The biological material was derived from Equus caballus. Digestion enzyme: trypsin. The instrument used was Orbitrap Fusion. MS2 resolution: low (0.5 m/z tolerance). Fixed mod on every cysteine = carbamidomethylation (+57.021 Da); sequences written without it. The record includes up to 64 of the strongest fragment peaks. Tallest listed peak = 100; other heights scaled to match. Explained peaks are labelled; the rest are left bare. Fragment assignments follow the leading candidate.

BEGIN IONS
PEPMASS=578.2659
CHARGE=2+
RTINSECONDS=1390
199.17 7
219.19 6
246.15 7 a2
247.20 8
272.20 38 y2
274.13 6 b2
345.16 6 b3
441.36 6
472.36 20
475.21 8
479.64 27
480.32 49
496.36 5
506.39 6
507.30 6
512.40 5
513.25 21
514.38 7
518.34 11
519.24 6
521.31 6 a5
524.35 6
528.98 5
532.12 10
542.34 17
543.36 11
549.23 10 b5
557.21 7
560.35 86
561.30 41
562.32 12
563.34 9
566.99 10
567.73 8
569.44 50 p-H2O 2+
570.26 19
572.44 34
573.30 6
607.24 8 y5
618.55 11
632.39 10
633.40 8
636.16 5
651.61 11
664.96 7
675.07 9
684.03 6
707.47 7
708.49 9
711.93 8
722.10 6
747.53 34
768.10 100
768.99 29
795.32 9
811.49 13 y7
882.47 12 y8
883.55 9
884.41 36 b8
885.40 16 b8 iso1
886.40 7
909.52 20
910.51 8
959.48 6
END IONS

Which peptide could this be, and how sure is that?
#1 CIAGFYGDPR 0.99